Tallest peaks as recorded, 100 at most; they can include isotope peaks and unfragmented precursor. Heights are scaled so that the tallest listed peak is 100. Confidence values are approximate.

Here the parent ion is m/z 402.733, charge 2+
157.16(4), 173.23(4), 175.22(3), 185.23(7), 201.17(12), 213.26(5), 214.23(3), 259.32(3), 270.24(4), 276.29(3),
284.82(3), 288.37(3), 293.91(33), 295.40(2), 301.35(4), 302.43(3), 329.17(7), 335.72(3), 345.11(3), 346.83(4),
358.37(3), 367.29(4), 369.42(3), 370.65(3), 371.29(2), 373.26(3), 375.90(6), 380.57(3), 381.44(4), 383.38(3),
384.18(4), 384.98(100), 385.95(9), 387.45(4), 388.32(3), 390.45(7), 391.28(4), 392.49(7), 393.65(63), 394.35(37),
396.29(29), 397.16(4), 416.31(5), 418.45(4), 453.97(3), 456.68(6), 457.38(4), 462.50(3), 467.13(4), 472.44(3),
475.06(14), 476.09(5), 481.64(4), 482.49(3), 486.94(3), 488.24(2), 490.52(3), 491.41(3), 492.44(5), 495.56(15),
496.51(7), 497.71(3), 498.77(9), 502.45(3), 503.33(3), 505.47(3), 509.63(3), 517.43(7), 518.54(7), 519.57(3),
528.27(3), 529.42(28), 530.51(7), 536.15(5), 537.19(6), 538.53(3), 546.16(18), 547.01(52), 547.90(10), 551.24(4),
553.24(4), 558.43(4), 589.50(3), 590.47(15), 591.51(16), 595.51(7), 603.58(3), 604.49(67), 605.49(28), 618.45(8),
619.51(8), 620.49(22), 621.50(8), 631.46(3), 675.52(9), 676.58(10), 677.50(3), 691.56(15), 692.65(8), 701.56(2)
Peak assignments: 175.22 = y_1 +R; 416.31 = y_3 +QI; 604.49 = y_5 +ST; 691.56 = y_6 +S; 201.17 = b_2 +LS; 293.91 = y_5-H2O^2+; 173.23 = a_2; 393.65 = precursor-H2O^2+; 605.49 = y_5 13C; 692.65 = y_6 13C
Candidate: LSSTQIR
Estimated confidence: likely, 75%
Alternatives: LSSVSGVR - long shot, 20%
More than one sequence is compatible with the scan.

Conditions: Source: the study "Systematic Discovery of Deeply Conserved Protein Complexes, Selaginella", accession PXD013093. The sample analysed here came from Selaginella moellendorffii. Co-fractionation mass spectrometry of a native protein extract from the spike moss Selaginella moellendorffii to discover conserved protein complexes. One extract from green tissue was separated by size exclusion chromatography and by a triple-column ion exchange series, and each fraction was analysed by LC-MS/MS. Sample conditions: run type: fraction series; material: green tissue; extract: native protein extract, size exclusion chromatography; fraction: SEC fraction 23. Protease used: trypsin. These spectra were measured on Orbitrap Fusion Lumos. Expect fragment mass errors of up to 0.5 m/z.